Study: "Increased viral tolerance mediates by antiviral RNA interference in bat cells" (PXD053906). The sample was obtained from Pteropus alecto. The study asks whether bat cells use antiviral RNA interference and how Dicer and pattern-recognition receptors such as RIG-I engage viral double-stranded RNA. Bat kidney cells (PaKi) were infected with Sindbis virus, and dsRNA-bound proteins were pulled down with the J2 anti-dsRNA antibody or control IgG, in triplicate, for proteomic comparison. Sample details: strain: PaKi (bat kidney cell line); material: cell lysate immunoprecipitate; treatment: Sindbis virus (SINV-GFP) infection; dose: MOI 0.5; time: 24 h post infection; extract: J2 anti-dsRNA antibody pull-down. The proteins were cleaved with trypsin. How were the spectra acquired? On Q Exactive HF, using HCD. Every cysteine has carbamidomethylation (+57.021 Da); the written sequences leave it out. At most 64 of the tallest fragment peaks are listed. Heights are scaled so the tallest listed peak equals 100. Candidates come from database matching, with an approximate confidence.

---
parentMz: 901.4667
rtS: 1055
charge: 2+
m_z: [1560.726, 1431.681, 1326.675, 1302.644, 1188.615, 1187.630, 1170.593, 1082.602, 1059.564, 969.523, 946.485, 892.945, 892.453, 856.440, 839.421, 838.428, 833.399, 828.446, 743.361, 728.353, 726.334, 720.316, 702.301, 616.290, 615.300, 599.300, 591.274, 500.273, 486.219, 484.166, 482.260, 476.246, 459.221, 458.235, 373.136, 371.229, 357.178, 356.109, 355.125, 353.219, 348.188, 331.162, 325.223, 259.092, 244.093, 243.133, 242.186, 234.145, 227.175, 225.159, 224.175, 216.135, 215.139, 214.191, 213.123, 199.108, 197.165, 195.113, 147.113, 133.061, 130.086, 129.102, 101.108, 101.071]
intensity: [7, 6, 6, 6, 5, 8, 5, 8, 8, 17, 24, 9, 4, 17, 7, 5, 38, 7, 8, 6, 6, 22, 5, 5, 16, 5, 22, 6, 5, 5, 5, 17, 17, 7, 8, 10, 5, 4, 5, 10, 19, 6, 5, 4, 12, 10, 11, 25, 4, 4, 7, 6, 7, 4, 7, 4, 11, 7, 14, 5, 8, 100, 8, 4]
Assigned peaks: {"147.113": "y1 +K", "234.145": "y2 +S", "348.188": "y3 +N", "476.246": "y4 +Q", "591.274": "y5 +D", "720.316": "y6 +E", "833.399": "y7 +L", "946.485": "y8 +I", "1059.564": "y9 +I", "1187.630": "y10 +Q", "1302.644": "y11 +D", "1431.681": "y12 +E", "1560.726": "y13 +E", "242.186": "b2 +KL", "371.229": "b3 +E", "500.273": "b4 +E", "615.300": "b5 +D", "743.361": "b6 +Q", "856.440": "b7 +I", "969.523": "b8 +I", "1082.602": "b9 +L", "1326.675": "b11 +ED", "129.102": "y1-H2O", "130.086": "y1-NH3", "216.135": "y2-H2O", "331.162": "y3-NH3", "458.235": "y4-H2O", "459.221": "y4-NH3", "702.301": "y6-H2O", "1170.593": "y10-NH3", "224.175": "b2-H2O", "225.159": "b2-NH3", "353.219": "b3-H2O", "482.260": "b4-H2O", "726.334": "b6-NH3", "838.428": "b7-H2O", "839.421": "b7-NH3", "101.108": "a1", "214.191": "a2", "828.446": "a7", "892.453": "p-H2O²⁺", "892.945": "p-NH3²⁺", "215.139": "internal LE-CO", "227.175": "internal II", "243.133": "internal LE", "244.093": "internal DQ", "259.092": "internal EE", "355.125": "internal EDQ-H2O", "357.178": "internal DQI", "373.136": "internal EDQ", "486.219": "internal EDQI", "101.071": "Q immonium"}
Proposed sequence: KLEEDQIILEDQNSK [firm]
Formula: C76H128N20O30
Mass error: +4.6 ppm
Backbone bonds with an ion: 13 of 14
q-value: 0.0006
From protein: Myosin-9 (PAL_GLEAN10015410, L5KG11)
Taxon: Pteropus alecto
Order not fixed by the main ion series: K1-L2